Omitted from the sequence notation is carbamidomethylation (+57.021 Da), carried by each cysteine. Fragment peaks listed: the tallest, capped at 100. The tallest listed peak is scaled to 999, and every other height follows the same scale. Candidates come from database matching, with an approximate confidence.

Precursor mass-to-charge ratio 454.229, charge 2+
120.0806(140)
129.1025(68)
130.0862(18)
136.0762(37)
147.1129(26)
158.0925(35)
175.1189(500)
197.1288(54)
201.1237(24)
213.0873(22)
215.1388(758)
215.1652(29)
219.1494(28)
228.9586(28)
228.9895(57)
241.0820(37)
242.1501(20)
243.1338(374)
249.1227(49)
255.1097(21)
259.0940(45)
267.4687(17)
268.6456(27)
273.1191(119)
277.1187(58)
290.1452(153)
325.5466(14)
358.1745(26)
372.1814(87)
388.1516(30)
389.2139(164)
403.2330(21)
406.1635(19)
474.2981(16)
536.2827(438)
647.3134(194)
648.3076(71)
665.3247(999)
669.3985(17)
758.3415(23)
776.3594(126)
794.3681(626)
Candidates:
1. LEEFVDR (99%)
Matched intensity: 87%
Neutral mass: 906.443 Da
Order not fixed by the main ion series: none
Peak labels: F immonium (120.08), y1-NH3 (158.09), y1 (175.12), a2 (215.14), internal-EE-H2O (241.08), b2 (243.13), internal-EF-CO (249.12), internal-EE (259.09), y4(2+) (268.65), y2-NH3 (273.12), internal-EF (277.12), y2 (290.15), internal-EEF-H2O (388.15), y3 (389.21), internal-EEF (406.16), y4 (536.28), y5-H2O (647.31), y5 (665.32), y6-H2O (776.36), y6 (794.37)

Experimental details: Digestion was done with trypsin. Mass spectrometer: Orbitrap Exploris 480. Fragmentation method: HCD.